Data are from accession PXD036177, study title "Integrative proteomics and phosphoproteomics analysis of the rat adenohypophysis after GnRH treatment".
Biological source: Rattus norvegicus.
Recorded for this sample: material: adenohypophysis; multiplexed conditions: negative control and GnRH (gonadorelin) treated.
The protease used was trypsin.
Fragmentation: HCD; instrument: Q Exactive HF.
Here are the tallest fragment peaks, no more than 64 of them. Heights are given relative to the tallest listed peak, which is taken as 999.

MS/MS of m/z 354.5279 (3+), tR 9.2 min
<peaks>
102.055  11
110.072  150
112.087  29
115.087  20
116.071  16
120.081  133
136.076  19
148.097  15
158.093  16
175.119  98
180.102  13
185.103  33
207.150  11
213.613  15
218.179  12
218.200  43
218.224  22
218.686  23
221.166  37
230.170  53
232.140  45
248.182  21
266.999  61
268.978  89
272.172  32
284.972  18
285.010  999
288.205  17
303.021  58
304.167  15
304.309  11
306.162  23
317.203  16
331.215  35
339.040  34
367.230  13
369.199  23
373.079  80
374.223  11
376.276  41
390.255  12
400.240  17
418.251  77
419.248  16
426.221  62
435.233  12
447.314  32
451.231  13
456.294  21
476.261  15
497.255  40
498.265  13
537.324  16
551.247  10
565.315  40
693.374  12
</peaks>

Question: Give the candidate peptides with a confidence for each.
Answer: (tmt)-STFAGHGR (prob. 99%)

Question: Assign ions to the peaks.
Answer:
- imm H, 110.072
- imm R-NH3, 112.087
- imm F, 120.081
- y1-NH3+, 158.093
- y1+, 175.119
- y3++, 185.103
- y4++, 213.613
- tag ion, 230.170
- y2+, 232.140
- b1+, 317.203
- y3+, 369.199
- a2+, 390.255
- b2-H2O+, 400.240
- b2+, 418.251
- y4+, 426.221
- b7-H2O++, 435.233
- y5+, 497.255
- a3+, 537.324
- b3+, 565.315
- b5+, 693.374

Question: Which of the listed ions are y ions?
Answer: y1, y2, y3, y4 and y5.

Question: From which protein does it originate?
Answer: Lysosomal alpha-glucosidase (Gaa, Q6P7A9), residues 601 to 608.